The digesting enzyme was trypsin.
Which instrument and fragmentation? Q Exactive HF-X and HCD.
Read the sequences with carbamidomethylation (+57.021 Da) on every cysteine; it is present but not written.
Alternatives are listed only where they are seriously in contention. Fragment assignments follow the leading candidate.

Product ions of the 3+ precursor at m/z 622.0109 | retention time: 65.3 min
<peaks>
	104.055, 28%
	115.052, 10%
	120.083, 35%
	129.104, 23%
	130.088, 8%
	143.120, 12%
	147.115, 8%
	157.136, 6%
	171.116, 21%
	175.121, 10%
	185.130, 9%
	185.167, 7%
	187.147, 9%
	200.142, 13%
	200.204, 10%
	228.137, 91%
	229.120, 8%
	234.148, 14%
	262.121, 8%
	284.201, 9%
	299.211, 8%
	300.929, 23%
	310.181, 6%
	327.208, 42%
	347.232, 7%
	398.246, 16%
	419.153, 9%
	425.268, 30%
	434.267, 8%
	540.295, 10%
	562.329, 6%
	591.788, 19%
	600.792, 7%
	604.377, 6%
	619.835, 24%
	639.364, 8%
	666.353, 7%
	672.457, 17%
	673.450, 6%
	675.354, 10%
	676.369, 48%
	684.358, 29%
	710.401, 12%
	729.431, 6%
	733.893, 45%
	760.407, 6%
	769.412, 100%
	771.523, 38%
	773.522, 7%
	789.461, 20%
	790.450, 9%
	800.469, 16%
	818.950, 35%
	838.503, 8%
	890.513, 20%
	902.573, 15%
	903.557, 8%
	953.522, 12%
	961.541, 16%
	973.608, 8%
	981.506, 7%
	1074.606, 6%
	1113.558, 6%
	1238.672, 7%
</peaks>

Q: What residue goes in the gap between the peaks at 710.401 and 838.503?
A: The step is 128.102; lysine (K) has residue mass 128.095 and matches it.

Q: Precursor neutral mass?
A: Taking the proton mass 1.00728 off the m/z and then multiplying by 3 gives 1863.011 Da.

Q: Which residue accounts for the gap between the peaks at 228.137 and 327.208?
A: The interval measures 99.071 and matches valine (V), residue mass 99.068.

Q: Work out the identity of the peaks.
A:
m/z 175.12: y1 +R
m/z 425.27: y3 +HL
m/z 540.30: y4 +D
m/z 639.36: y5 +V
m/z 710.40: y6 +A
m/z 838.50: y7 +K
m/z 953.52: y8 +D
m/z 1238.67: y11 +GDI
m/z 619.84: y11²⁺
m/z 684.36: y12²⁺ +E
m/z 733.89: y13²⁺ +V
m/z 769.41: y14²⁺ +A
m/z 818.95: y15²⁺ +V
m/z 115.05: b1 +[+43.0058]-A
m/z 228.14: b2 +L
m/z 327.21: b3 +V
m/z 398.25: b4 +A
m/z 675.35: y12-H2O²⁺
m/z 760.41: y14-H2O²⁺
m/z 200.14: a2
m/z 299.21: a3
m/z 143.12: VA-CO internal
m/z 171.12: VA internal
m/z 229.12: VE internal
m/z 284.20: LVA internal

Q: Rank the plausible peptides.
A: [+43.0058]-ALVAVEGDIDKAVDHLR
Assignment confidence: good
Could also be: none in contention

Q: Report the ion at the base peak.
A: That peak, m/z 769.412, is y14²⁺: the last 14 residues (AVEGDIDKAVDHLR), charge 2+.

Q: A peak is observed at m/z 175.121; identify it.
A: The annotation at m/z 175.121 is y1, which stands for the last residue (R), charge 1+.